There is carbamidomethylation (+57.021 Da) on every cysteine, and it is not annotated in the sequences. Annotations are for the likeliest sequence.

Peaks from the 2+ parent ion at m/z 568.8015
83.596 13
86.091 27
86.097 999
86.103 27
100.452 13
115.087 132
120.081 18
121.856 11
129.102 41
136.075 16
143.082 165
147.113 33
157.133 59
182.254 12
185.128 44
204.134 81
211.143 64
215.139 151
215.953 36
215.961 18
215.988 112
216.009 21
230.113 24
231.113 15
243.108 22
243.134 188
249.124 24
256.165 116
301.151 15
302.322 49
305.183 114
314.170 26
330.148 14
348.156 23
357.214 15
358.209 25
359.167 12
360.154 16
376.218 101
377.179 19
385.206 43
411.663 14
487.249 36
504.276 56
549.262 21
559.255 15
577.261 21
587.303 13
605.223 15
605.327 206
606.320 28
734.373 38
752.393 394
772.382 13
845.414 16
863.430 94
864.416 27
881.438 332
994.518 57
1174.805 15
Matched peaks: 147.113 = y(1) +K; 204.134 = y(2) +G; 305.183 = y(3) +T; 376.218 = y(4) +A; 504.276 = y(5) +Q; 605.327 = y(6) +T; 752.393 = y(7) +F; 881.438 = y(8) +E; 994.518 = y(9) +I; 143.082 = b(2) +AA; 256.165 = b(3) +I; 385.206 = b(4) +E; 129.102 = y(1)-H2O; 358.209 = y(4)-H2O; 487.249 = y(5)-NH3; 734.373 = y(7)-H2O; 863.430 = y(8)-H2O; 864.416 = y(8)-NH3; 115.087 = a(2); 357.214 = a(4); 157.133 = internal-AI-CO; 185.128 = internal-AI; 215.139 = internal-IE-CO; 230.113 = internal-TQ; 231.113 = internal-FT-H2O; 243.134 = internal-IE; 249.124 = internal-FT; 301.151 = internal-TQA; 314.170 = internal-AIE; 377.179 = internal-FTQ; 86.097 = imm(L/I); 120.081 = imm(F)
Likeliest peptide: AAIEFTQATGK (prob. 0.99)
PTMs: none
Theoretical neutral mass: 1135.5873 Da
Explained intensity: 85%
Cleavages seen: 9 of 10
Order not shown by the fragments: none

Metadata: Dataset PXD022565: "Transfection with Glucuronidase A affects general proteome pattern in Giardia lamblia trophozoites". Species: Giardia duodenalis assemblage B. The study tests how stable transfection with a plasmid expressing a foreign gene (E. coli glucuronidase A, GusA, with a puromycin resistance marker) changes the whole proteome of Giardia lamblia WBC6 trophozoites. Untransfected and GusA-transfected trophozoites were compared by label-free shotgun proteomics with three biological replicates each and three repeat injections. Sample conditions: strain: WBC6; material: trophozoites; genotype: wild type (untransfected); medium: modified TYI-S-33. Proteolysis was carried out with trypsin. Mass spectrometer Q Exactive HF, fragmentation HCD.